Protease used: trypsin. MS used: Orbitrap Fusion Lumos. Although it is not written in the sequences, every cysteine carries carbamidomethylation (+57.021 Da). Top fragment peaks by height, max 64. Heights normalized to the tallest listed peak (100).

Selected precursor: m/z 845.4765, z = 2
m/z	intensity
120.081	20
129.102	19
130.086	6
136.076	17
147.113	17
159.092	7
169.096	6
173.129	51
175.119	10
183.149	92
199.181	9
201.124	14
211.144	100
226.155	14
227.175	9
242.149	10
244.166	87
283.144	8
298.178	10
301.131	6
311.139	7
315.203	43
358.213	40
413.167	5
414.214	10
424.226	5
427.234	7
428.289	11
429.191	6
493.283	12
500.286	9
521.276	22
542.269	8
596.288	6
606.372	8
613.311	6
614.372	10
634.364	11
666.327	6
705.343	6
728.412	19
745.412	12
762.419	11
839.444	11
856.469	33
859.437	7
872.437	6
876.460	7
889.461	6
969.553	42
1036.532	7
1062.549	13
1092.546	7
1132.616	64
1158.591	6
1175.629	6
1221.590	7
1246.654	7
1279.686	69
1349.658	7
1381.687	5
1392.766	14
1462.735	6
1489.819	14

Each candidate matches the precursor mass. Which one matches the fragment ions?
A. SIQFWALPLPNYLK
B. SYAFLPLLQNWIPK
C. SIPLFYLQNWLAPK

It's C: SIPLFYLQNWLAPK.

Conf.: probable
Peak identities: 120.08 (imm. F), 129.10 (y1-18), 130.09 (y1-17), 136.08 (imm. Y), 147.11 (y1), 159.09 (imm. W), 169.10 (int(AP)), 173.13 (a2), 183.15 (int(IP-28)), 201.12 (b2), 211.14 (int(IP)), 226.16 (y2-18), 242.15 (int(LQ)), 244.17 (y2), 283.14 (int(FY-28)), 298.18 (b3), 301.13 (int(NW)), 311.14 (int(FY)), 315.20 (y3), 358.21 (int(PLF)), 414.21 (int(NWL)), 424.23 (int(LFY)), 428.29 (y4), 429.19 (int(QNW)), 521.28 (int(PLFY)), 542.27 (int(LQNW)), 614.37 (y5), 634.36 (int(PLFYL)), 728.41 (y6), 745.41 (y12^2), 762.42 (int(PLFYLQ)), 839.44 (y7-17), 856.47 (y7), 969.55 (y8), 1132.62 (y9), 1279.69 (y10), 1392.77 (y11), 1489.82 (y12)